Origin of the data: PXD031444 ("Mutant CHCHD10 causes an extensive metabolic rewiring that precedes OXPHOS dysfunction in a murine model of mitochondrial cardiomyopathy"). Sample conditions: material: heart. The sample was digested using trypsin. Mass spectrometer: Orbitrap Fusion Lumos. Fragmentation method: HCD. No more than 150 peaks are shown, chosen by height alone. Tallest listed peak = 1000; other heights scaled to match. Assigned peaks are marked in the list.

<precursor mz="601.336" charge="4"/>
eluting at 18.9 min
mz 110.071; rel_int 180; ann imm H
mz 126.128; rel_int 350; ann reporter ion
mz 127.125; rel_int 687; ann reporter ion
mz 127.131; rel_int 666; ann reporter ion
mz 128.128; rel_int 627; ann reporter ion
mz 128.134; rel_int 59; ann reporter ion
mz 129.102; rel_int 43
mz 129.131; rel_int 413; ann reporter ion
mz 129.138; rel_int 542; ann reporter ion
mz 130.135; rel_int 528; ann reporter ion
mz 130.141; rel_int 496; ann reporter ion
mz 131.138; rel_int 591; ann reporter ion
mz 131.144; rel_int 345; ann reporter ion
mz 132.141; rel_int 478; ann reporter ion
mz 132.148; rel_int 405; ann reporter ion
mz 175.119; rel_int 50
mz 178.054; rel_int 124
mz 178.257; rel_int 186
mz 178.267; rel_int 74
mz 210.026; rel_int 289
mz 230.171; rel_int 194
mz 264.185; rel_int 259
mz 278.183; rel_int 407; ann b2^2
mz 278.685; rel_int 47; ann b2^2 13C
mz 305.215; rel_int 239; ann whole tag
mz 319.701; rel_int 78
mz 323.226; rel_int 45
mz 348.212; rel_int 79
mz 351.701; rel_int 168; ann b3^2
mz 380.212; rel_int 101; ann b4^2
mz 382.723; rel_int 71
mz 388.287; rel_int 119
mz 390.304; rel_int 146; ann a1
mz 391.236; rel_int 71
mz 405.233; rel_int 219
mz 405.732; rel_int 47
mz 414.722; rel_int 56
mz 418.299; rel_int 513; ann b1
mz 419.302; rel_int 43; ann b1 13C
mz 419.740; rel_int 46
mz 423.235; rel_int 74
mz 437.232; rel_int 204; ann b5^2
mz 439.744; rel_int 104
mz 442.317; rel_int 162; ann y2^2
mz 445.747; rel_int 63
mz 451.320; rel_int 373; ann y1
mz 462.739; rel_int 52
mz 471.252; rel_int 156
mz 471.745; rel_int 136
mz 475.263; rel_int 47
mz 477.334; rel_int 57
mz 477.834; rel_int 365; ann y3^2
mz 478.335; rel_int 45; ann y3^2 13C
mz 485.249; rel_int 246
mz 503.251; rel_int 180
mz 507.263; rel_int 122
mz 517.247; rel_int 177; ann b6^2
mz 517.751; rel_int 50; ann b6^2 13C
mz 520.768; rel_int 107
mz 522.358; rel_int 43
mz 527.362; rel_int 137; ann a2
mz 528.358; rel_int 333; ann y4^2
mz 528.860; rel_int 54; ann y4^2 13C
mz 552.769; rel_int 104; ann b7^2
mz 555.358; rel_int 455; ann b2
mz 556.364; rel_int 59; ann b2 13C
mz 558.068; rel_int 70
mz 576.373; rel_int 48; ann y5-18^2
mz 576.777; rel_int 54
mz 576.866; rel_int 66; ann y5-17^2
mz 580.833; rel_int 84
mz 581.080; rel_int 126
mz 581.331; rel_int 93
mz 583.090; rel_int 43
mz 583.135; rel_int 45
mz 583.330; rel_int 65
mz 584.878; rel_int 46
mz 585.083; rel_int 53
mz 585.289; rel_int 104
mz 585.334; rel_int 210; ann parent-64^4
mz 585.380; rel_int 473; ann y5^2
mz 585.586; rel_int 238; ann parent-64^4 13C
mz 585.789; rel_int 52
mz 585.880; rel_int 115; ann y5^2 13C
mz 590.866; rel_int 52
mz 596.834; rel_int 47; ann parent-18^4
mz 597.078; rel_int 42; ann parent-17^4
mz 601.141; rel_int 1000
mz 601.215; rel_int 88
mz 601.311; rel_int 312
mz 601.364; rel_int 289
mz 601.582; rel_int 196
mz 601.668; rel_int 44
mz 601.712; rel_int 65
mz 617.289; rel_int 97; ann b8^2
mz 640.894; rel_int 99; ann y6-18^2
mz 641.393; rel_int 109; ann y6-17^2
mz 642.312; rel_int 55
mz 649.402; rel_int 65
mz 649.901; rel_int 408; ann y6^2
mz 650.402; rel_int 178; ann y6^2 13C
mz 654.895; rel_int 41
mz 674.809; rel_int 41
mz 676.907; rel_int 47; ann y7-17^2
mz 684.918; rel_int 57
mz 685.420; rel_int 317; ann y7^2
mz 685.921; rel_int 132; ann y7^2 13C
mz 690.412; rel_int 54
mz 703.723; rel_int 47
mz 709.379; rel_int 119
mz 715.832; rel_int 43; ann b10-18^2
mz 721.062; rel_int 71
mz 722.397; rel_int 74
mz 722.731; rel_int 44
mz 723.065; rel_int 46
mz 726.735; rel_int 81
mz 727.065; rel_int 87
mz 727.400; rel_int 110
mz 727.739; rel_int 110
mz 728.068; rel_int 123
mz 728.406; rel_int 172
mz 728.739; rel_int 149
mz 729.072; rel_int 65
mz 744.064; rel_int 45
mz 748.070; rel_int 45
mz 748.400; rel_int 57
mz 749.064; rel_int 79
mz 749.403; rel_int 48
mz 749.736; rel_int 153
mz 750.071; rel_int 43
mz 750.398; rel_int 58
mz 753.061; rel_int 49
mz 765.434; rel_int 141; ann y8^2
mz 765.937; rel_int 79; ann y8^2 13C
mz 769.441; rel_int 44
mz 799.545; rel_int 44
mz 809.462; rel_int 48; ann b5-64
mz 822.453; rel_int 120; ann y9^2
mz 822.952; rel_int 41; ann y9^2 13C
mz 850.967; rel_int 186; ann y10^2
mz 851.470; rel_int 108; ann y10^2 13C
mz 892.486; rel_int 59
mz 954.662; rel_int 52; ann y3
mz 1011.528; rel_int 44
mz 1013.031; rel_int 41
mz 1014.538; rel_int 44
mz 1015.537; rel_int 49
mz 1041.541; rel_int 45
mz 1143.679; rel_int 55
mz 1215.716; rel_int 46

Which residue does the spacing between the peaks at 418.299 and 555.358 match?
The gap equals 137.059 and corresponds to histidine (H), which has a residue mass of 137.059.

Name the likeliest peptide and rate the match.
(tmtpro)-IHM(ox)GNC(cam)AENTAK(tmtpro)K(tmtpro)
Chance of being right: 99%
Alternatives: none found

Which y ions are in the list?
y1, y2, y3, y4, y5, y6, y7, y8, y9 and y10.

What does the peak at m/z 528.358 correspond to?
That's y4^2 at m/z 528.358, in other words the last 4 residues (TAKK), charge 2+.

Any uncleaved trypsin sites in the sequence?
The sequence shows 1: after K12.